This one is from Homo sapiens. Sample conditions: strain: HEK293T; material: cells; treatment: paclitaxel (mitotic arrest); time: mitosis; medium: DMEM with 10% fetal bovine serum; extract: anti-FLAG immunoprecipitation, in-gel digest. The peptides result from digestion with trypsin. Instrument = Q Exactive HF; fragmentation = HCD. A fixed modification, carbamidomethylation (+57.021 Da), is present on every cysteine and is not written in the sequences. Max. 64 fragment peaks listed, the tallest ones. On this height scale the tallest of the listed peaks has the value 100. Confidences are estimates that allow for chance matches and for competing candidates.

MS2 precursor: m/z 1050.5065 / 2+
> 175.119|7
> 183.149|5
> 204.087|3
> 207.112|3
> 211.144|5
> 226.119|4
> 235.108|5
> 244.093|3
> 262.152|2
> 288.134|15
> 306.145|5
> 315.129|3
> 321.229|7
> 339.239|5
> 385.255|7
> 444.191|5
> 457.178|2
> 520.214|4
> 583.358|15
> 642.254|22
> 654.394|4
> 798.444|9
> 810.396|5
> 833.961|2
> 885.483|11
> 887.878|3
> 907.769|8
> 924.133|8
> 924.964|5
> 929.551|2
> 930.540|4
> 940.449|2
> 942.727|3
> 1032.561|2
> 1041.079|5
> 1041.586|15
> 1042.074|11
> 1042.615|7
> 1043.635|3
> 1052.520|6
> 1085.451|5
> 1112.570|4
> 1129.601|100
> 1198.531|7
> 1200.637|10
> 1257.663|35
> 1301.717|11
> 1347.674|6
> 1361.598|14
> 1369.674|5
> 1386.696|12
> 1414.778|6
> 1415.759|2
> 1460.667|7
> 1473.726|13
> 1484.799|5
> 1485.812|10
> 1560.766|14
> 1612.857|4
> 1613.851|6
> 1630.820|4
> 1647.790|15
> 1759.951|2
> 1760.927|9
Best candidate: ASFFSSSEGAPFSGSAPTPLR, very strong, 99%
PTMs: none; Theoretical neutral mass: 2098.9960 Da; Bonds covered: 15 of 20; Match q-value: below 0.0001; Organism: Homo sapiens; Precursor neutral mass: 2098.998 Da; Residues the ladder does not order: A1-F3, G14-S15, P17-T18, P19-L20
Labelled peaks:
y1: 175.119
internal PL-CO: 183.149
internal SF-CO: 207.112
internal PL: 211.144
internal GAP: 226.119
internal SF: 235.108
b3-H2O: 288.134
b3: 306.145
y3: 385.255
y5: 583.358
y6: 654.394
y8: 798.444
y9: 885.483
y10: 1032.561
y11-NH3: 1112.570
y11: 1129.601
y12: 1200.637
y13: 1257.663
y14-NH3: 1369.674
y14: 1386.696
y15: 1473.726
y16: 1560.766
y17: 1647.790